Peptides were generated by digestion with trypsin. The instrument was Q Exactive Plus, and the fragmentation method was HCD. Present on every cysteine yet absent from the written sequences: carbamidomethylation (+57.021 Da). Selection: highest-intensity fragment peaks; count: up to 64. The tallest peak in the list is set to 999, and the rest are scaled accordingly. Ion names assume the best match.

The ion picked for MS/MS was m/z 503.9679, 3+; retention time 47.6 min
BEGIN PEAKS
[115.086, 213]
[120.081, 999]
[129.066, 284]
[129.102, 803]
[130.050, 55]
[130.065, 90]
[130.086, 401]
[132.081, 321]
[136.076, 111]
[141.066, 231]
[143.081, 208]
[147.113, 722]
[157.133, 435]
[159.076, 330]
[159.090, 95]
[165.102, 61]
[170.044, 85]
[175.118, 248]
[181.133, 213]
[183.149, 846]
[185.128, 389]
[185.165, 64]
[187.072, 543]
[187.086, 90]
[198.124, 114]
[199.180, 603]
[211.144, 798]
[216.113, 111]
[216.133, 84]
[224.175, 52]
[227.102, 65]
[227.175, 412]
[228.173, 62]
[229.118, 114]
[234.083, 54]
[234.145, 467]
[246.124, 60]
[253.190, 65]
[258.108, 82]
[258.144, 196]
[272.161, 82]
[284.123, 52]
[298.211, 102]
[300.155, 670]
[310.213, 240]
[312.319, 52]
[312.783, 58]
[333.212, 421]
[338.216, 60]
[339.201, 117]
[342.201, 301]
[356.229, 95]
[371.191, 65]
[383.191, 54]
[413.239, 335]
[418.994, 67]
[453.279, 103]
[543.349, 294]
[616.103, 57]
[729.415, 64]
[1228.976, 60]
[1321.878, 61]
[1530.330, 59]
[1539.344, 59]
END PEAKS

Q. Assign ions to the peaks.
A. 147.11 y(1) | 234.15 y(2) | 333.21 y(3) | 543.35 y(5) | 729.42 y(7) | 227.18 b(2) | 342.20 b(3) | 413.24 b(4) | 129.10 y(1)-H2O | 130.09 y(1)-NH3 | 216.13 y(2)-H2O | 199.18 a(2) | 258.11 AGE internal | 284.12 GEP internal | 298.21 ALL internal | 300.16 LDA internal | 310.21 PIV internal

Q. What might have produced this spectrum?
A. LLDALLAAGEPIVSK, probability 99%

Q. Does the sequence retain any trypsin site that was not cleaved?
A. None present.

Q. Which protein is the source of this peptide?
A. (2Fe-2S) ferredoxin (LMG27198_30760, A0A9W6GWE4, Methylocystis echinoides), residues 21 to 35.